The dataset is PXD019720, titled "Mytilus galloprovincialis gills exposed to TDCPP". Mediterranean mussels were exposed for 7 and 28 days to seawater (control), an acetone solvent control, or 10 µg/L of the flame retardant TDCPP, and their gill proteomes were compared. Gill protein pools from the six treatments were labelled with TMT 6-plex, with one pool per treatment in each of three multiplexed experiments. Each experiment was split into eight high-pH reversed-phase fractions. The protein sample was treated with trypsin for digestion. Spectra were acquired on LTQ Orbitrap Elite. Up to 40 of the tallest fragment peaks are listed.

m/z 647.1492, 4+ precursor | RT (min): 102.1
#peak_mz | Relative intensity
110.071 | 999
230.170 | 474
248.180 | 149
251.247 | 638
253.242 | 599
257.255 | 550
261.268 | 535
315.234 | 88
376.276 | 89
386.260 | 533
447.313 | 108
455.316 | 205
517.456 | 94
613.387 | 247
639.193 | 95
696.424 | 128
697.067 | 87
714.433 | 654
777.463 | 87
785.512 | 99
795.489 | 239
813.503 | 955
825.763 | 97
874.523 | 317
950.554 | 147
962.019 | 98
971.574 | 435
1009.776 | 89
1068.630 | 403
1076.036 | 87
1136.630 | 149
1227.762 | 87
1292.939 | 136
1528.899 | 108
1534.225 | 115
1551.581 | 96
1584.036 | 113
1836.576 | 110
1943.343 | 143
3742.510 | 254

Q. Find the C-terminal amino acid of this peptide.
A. Lysine, written K.

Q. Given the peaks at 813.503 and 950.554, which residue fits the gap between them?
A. The gap comes to 137.051. The residue that fits is histidine (H), residue mass 137.059.

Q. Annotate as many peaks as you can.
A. 376.276 y1+ +K[TMT6plex], 447.313 y2+ +A, 777.463 y5+ +QTT, 874.523 y6+ +P, 971.574 y7+ +P, 1068.630 y8+ +P, 613.387 b4+, 714.433 b5+ +T, 813.503 b6+ +V, 950.554 b7+ +H, 696.424 b5-H2O+, 795.489 b6-H2O+, 785.512 a6+, 455.316 internal PK[TMT6plex], 110.071 imm H, 230.170 whole tag

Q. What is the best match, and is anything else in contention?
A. [TMT6plex]-IQAATVHIPK[TMT6plex]PPPQTTAK[TMT6plex]
Conf.: very high